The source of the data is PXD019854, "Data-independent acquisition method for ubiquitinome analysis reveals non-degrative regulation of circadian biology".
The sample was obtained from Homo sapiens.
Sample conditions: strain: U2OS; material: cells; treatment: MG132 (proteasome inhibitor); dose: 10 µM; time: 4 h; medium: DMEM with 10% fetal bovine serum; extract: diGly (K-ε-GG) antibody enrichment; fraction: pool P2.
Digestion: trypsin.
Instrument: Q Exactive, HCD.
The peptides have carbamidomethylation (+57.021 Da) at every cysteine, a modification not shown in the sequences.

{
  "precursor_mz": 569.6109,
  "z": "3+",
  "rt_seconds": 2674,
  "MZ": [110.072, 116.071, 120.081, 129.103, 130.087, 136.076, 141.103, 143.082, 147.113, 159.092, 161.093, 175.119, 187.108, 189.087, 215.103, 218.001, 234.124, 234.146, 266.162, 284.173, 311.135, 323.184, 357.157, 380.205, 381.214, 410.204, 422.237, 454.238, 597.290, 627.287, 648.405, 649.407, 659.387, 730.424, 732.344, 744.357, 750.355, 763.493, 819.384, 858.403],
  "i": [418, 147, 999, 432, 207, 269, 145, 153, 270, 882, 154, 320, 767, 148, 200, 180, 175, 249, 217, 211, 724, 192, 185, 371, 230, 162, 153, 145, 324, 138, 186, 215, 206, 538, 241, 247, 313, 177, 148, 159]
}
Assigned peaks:
F immonium	120.081
y1-H2O	129.103
H immonium	110.072
b2	380.205
y5	597.290
b6	750.355
y1	147.113
y2	234.146
y6	744.357
b6-H2O	732.344
y3	381.214
y1-NH3	130.087
y7	858.403
First choice: K(gg)HPDASVNFSEFSK, almost certain, 99%
PTMs: a diglycine remnant of ubiquitin on K1
Molecular formula: C75H111N21O25
Monoisotopic mass: 1705.8060 Da
Bonds covered: 8 of 13
Protein match: High mobility group protein B1 (HMGB1, P09429)
Residues: 30-43
Species: Homo sapiens